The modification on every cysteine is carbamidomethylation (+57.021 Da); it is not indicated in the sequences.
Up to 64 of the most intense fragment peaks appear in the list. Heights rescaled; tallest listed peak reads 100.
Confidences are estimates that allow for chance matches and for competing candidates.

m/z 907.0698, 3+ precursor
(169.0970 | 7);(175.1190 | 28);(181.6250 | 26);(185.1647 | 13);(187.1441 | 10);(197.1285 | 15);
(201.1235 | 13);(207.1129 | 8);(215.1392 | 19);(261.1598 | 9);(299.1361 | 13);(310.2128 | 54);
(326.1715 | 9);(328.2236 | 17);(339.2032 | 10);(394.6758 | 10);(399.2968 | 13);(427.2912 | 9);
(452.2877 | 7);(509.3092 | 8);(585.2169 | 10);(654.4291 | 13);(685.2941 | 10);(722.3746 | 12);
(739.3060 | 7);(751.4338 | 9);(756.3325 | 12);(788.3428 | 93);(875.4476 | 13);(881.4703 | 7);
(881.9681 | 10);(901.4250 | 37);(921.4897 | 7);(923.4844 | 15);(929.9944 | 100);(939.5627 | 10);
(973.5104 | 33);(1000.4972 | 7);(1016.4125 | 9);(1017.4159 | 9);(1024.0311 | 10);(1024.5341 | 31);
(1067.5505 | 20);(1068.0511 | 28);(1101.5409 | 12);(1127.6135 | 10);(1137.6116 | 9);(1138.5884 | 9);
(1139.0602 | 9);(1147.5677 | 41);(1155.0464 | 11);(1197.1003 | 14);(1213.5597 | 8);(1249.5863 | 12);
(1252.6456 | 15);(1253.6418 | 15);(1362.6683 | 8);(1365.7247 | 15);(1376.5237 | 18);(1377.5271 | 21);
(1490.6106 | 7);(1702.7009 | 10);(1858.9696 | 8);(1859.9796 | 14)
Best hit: APSENWAMEGGMDLETVLPGAEDDGK - good
PTMs: none | Molecular formula: C114H175N29O44S2 | Monoisotopic mass: 2718.1789 Da | Explained intensity: 31% | Bond coverage: 9 of 25
Fragment matches: {"169.0970": "b_2", "310.2128": "internal VLP", "339.2032": "internal LPGA", "394.6758": "y_8(2+)", "585.2169": "internal PGAEDD", "685.2941": "b_6", "739.3060": "b_7-17", "756.3325": "b_7", "788.3428": "y_8", "901.4250": "y_9", "1000.4972": "y_10", "1016.4125": "b_9", "1017.4159": "b_9 iso1", "1101.5409": "y_11", "1213.5597": "y_12-17", "1376.5237": "b_13", "1377.5271": "b_13 iso1"}
Likely co-fragmented peptide: LTLVCSTSPGPLELDLTGDLESFKK, charge 3, m/z 907.48; its peaks: b_2 215.1392, b_3 328.2236, b_4 427.2912, y_4 509.3092, y_6 751.4338, y_8 923.4844, y_9 1024.5341, y_10 1137.6116, y_11 1252.6456, y_12 1365.7247, y_17 1858.9696

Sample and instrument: Sample organism: Cricetulus griseus. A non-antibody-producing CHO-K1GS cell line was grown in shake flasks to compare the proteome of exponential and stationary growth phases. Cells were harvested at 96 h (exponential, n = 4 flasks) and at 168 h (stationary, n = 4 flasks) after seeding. The sample was digested using trypsin. MS instrument: Orbitrap Eclipse | fragmentation: HCD.